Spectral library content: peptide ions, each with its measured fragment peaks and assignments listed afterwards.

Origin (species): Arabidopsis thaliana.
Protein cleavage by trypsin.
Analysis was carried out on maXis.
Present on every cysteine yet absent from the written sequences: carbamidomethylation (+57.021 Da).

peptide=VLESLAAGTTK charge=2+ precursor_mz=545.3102
215.139 29
229.119 34
235.144 28
248.161 24 y2
272.167 29
276.156 23
288.135 37
288.204 26
299.209 24
303.176 93
312.150 25
325.186 29
338.174 45
340.151 36
383.190 26
401.201 22
406.229 28 y4
407.198 29
432.226 30
454.229 21
474.266 23
477.268 70 y5
489.219 21
503.267 30
525.296 28
529.273 24
530.290 26 y6-H2O
537.336 23
547.285 48
547.304 54
639.347 22
645.328 77
661.389 30 y7
689.327 44
694.402 22
705.363 26
760.363 100
877.463 64 y9
930.478 22
988.489 22
Reliability: almost certain, 99%